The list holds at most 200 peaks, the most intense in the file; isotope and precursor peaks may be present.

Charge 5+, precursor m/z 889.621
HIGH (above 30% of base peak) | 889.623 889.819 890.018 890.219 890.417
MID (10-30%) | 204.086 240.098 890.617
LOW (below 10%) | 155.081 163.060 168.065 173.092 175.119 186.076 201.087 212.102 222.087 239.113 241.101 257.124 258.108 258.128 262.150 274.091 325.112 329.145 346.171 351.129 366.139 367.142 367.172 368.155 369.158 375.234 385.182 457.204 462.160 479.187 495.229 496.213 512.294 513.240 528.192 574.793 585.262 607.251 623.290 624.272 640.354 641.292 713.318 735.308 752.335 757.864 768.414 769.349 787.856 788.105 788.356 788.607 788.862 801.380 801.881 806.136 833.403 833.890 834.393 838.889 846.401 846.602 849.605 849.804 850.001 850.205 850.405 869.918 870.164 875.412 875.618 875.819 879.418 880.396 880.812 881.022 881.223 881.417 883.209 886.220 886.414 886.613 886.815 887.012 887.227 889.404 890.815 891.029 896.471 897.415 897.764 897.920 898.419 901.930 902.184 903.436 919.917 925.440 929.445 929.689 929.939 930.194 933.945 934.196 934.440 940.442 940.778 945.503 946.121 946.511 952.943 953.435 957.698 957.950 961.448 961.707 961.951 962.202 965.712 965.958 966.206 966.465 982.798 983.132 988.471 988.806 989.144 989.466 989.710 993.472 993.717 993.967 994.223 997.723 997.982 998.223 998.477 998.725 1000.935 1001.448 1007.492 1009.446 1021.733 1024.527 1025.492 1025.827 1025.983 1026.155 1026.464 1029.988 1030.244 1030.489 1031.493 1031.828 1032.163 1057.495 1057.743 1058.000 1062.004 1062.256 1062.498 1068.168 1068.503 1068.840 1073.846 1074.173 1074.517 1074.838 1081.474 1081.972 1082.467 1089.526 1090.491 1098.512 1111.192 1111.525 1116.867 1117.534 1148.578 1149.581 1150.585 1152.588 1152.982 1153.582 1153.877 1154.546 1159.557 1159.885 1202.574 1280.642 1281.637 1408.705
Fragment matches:
175.119  y1 +R
262.150  y2 +S
375.234  y3 +L
512.294  y4 +H
640.354  y5 +Q
768.414  y6 +Q
896.471  y7 +Q
1024.527  y8 +Q
1152.588  y9 +Q
1280.642  y10 +Q
1408.705  y11 +Q
988.471  y23^3
1073.846  y25^3 +QQ
849.605  y33^5
875.412  y34^5 +E
201.087  b2 +AE
329.145  b3 +Q
457.204  b4 +Q
585.262  b5 +Q
713.318  b6 +Q
1007.492  y8-NH3
173.092  a2
886.220  parent-NH3^5
889.623  parent^5
849.804  y33^5 isotope
850.001  y33^5 2nd isotope
850.205  y33^5 3rd isotope
875.618  y34^5 isotope
875.819  y34^5 2nd isotope
886.414  parent-NH3^5 isotope
886.613  parent-NH3^5 2nd isotope
886.815  parent-NH3^5 3rd isotope
889.819  parent^5 isotope
890.018  parent^5 2nd isotope
890.219  parent^5 3rd isotope
988.806  y23^3 isotope
989.144  y23^3 2nd isotope
1074.173  y25^3 isotope
1074.517  y25^3 2nd isotope
1153.582  y9 isotope
1281.637  y10 isotope
Matches:
  AEQQQQQQQQQQQQHQHQQQQQQQQQQQQQQHLSR - very likely, 90%
Mods: none
Molecular formula: C176H279N71O66
Share of listed intensity explained: 51%
Cleavages seen: 19 of 34
Order not fixed by the main ion series: Q13-Q24

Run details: Protease: trypsin. Acquired with HCD fragmentation.